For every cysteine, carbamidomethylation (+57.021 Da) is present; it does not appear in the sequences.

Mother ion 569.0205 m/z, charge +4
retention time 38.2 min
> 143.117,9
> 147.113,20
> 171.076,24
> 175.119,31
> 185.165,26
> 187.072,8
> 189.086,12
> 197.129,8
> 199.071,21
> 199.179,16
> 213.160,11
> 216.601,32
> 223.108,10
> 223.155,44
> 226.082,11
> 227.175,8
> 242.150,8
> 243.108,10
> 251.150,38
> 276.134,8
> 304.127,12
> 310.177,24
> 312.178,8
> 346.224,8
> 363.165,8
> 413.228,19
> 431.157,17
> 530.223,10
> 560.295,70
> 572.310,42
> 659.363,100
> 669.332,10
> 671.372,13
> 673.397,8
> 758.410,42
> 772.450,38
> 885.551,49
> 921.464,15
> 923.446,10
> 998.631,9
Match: ESFQEHTVDGENQIVFTHR
Confidence in the match: 90%
Modifications: none
Molecular formula: C98H145N29O34
Precursor error: +0.9 ppm
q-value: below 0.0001
Observed mass: 2272.053 Da
Interpreted peaks: y1 (175.119); a2 (189.086); b2-H2O (199.071); y2 (312.178); internal-SFQ (363.165); y3 (413.228); y4 (560.295); y5 (659.363); y6 (772.450)

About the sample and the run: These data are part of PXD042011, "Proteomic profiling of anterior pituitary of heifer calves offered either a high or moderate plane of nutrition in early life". The sample is from Bos taurus. The digest was prepared with trypsin. Instrument: Q Exactive HF, HCD.